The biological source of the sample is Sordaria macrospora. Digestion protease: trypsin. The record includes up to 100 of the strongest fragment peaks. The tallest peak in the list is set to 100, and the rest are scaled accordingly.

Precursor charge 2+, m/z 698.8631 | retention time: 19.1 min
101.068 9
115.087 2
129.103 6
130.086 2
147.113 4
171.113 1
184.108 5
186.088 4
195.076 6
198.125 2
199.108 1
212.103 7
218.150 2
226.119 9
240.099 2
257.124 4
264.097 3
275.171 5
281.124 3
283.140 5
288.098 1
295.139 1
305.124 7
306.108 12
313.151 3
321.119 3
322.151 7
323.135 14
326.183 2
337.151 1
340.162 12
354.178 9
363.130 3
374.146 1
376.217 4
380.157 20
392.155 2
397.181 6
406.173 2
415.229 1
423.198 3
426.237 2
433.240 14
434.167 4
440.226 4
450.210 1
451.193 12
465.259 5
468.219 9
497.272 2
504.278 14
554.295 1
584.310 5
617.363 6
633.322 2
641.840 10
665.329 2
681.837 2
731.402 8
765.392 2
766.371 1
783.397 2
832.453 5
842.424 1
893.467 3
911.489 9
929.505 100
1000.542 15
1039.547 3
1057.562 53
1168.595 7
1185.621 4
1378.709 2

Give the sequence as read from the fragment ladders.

The 2+ precursor at m/z 698.8631 corresponds to a neutral mass of 1395.712 Da.

Here is the y series, read from the C-terminus and starting from water plus a proton (19.018):
y1 147.113: +128.095 = K
y2 218.150: +71.037 = A
y3 275.171: +57.021 = G
y4 376.217: +101.046 = T
y5 433.240: +57.023 = G
y6 504.278: +71.038 = A
y7 617.363: +113.085 = L/I
y8 731.402: +114.039 = N
y9 832.453: +101.051 = T
y10 929.505: +97.052 = P
y11 1000.542: +71.037 = A
y12 1057.562: +57.020 = G
y13 1185.621: +128.059 = Q
Delta mass, final y ion to intact peptide (MH+): 211.10 = a gap consistent with N + P

Take a proton (1.007) as the start and read the b series from the N-terminus:
b2 212.103: +211.096 = a gap consistent with N + P
b3 340.162: +128.059 = Q
b4 397.181: +57.019 = G
b5 468.219: +71.038 = A

From these steps alone: {211.096}QGAPTNLAGTGAK. L = Leu or Ile.

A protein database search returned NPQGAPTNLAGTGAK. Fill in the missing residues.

Gap 211.096 -> NP (211.096)
Calculated mass 1395.711 Da; observed 1395.712 Da.

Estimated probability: 0.99
Explained peaks:
y1	147.113
y2	218.150
y3	275.171
y4	376.217
y5	433.240
y6	504.278
y7	617.363
y8	731.402
y9	832.453
y10	929.505
y10^2+	465.259
y11	1000.542
y12	1057.562
y13	1185.621
y14^2+	641.840
b2	212.103
b3	340.162
b4	397.181
b5	468.219
y1-18	129.103
y1-17	130.086
y5-18	415.229
y10-18	911.489
y12-18	1039.547
y13-17	1168.595
y13-18^2+	584.310
y14-17^2+	633.322
b2-17	195.076
b3-18	322.151
b3-17	323.135
b4-17	380.157
b5-18	450.210
b5-17	451.193
a2	184.108
a5	440.226
PT-28 internal	171.113
QG internal	186.088
PQ-28 internal	198.125
PT internal	199.108
PQ internal	226.119
QGA internal	257.124
PQG internal	283.140
PTN-18 internal	295.139
PTN internal	313.151
PQGA internal	354.178
PTNL internal	426.237
PTNLA internal	497.272
PTNLAG internal	554.295